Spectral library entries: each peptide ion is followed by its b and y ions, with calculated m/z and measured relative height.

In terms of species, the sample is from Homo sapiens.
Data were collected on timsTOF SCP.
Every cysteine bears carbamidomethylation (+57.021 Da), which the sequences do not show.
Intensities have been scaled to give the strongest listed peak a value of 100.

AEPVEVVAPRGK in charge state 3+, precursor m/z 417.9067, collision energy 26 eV
363.735; 85 "y7^2",
457.288; 67 "y4",
526.317; 94 "y10^2",
528.325; 72 "y5",
627.394; 57 "y6",
726.462; 100 "y7",
855.505; 86 "y8",
954.573; 57 "y9"

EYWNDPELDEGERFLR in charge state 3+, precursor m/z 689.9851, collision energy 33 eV
293.113; 67 "b2",
389.222; 81 "y6^2",
435.271; 58 "y3",
453.743; 61 "y7^2",
479.193; 64 "b3",
511.257; 35 "y8^2",
567.799; 53 "y9^2",
591.373; 37 "y4",
632.320; 58 "y10^2",
680.846; 65 "y11^2",
708.262; 34 "b5",
738.360; 100 "y12^2",
795.381; 97 "y13^2",
888.421; 50 "y14^2",
906.479; 75 "y7"

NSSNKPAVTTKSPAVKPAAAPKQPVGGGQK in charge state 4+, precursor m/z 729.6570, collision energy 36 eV
389.214; 77 "y4",
446.236; 6 "y5",
498.285; 100 "y10^2",
533.804; 62 "y11^2",
608.320; 79 "b12^2",
628.305; 40 "b6",
642.357; 7 "y7",
653.367; 49 "y14^2",
656.846; 36 "b13^2",
766.949; 81 "y16^2",
770.416; 32 "y8",
798.410; 36 "b8",
850.994; 62 "y18^2",
894.510; 91 "y19^2",
995.563; 40 "y10",
1000.506; 7 "b10",
1144.658; 28 "y24^2",
1193.184; 42 "y25^2"

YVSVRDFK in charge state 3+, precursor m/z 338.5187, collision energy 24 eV
263.139; 84 "b2",
294.181; 50 "y2",
376.208; 100 "y6^2",
409.208; 59 "y3",
425.743; 98 "y7^2",
565.309; 55 "y4",
664.378; 76 "y5",
751.410; 78 "y6"

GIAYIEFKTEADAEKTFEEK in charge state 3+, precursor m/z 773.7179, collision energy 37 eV
242.150; 56 "b3",
405.198; 26 "y3",
491.248; 100 "y8^2",
518.297; 49 "b5",
552.266; 23 "y4",
584.280; 51 "y10^2",
647.340; 28 "b6",
653.314; 56 "y5",
836.907; 49 "y14^2",
884.444; 32 "b16^2",
901.428; 54 "y15^2",
957.970; 56 "y16^2",
981.489; 34 "y8",
1022.499; 36 "b18^2",
1039.502; 58 "y17^2",
1075.020; 52 "y18^2",
1096.516; 20 "y9",
1223.631; 28 "b11"

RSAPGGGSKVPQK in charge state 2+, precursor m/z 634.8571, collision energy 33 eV
275.171; 25 "y2",
372.224; 100 "y3",
412.230; 29 "b4",
471.293; 24 "y4",
526.273; 50 "b6",
583.295; 37 "b7",
599.388; 33 "y5",
670.327; 29 "b8",
686.420; 45 "y6",
798.422; 79 "b9",
897.490; 83 "b10",
954.537; 35 "y10",
1025.574; 4 "y11",
1122.601; 25 "b12"

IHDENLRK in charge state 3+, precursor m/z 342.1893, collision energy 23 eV
251.150; 68 "b2",
366.177; 69 "b3",
387.709; 73 "y6^2",
416.298; 45 "y3",
456.238; 100 "y7^2",
530.341; 85 "y4",
659.383; 50 "y5",
774.410; 28 "y6"

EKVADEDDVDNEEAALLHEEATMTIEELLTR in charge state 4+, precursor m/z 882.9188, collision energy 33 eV
276.167; 52 "y2",
380.714; 66 "y6^2",
389.251; 59 "y3",
437.256; 96 "y7^2",
487.779; 42 "y8^2",
502.335; 66 "y4",
615.760; 68 "b11^2",
631.377; 30 "y5",
639.342; 44 "y11^2",
680.281; 61 "b12^2",
744.802; 72 "b13^2",
760.420; 100 "y6",
780.321; 15 "b14^2",
873.504; 22 "y7",
902.374; 20 "b8",
974.552; 53 "y8",
1105.592; 52 "y9",
1162.014; 68 "b21^2",
1212.538; 49 "b22^2",
1278.058; 65 "b23^2"

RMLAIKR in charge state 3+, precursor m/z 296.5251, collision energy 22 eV
288.149; 56 "b2",
303.214; 38 "y2",
401.233; 68 "b3",
416.298; 100 "y3",
472.270; 75 "b4",
487.335; 59 "y4",
600.419; 44 "y5"

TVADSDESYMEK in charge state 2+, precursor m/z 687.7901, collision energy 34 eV
276.155; 100 "y2",
657.291; 70 "y5",
988.393; 70 "y8",
1103.420; 50 "y9",
1174.457; 56 "y10"

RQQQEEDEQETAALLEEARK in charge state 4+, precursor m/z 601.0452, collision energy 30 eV
285.167; 84 "b2",
374.251; 56 "y3",
413.226; 59 "b3",
500.793; 53 "y9^2",
503.294; 48 "y4",
541.284; 64 "b4",
551.317; 76 "y10^2",
615.838; 96 "y11^2",
632.336; 25 "y5",
650.774; 44 "b10^2",
670.327; 42 "b5",
744.389; 100 "y13^2",
745.420; 52 "y6",
799.369; 39 "b6",
801.902; 55 "y14^2",
858.504; 29 "y7",
866.423; 69 "y15^2",
914.396; 62 "b7",
929.541; 57 "y8",
1043.439; 25 "b8"